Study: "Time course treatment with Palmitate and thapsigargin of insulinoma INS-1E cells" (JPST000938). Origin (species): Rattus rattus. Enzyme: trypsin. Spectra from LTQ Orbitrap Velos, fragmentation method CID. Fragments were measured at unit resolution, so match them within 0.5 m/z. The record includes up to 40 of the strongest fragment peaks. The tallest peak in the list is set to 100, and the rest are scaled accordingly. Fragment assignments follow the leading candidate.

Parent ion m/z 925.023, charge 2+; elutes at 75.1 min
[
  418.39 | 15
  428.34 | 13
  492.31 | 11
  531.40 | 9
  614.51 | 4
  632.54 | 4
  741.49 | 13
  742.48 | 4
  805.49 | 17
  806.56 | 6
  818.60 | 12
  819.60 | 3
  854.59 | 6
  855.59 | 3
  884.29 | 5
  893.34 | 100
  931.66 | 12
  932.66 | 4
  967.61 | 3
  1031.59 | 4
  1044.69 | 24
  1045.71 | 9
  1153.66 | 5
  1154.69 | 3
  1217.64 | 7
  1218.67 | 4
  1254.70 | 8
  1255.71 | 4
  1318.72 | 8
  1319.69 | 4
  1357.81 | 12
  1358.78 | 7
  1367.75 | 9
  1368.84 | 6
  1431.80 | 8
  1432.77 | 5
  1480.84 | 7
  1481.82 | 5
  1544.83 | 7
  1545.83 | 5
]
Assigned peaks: 492.31 -> y4 | 805.49 -> y7 +PTD | 1031.59 -> y9 +LL | 1217.64 -> y11 +GE | 1318.72 -> y12 +T | 1431.80 -> y13 +L | 418.39 -> b1 +(itraq8)-L | 531.40 -> b2 +L | 632.54 -> b3 +T | 818.60 -> b5 +GE | 931.66 -> b6 +L | 1044.69 -> b7 +L | 1357.81 -> b10 +PTD | 614.51 -> b3-18 | 1544.83 -> b12-17 | 806.56 -> y7 13C | 819.60 -> b5 13C | 932.66 -> b6 13C | 1045.71 -> b7 13C | 1218.67 -> y11 13C | 1319.69 -> y12 13C | 1358.78 -> b10 13C | 1432.77 -> y13 13C | 1545.83 -> b12-17 13C
ID: (itraq8)-LLTGELLPTDGM(ox)IR
Confidence in the match: 99%
Modifications: an iTRAQ 8-plex tag on the N-terminus and oxidation on M12
Molecular formula: C74[13C]7H141N20[15N]O25S
Cleavages seen: 7 of 13
Measured neutral mass: 1848.031 Da
Residues the ladder does not order: G4-E5, P8-D10, G11-R14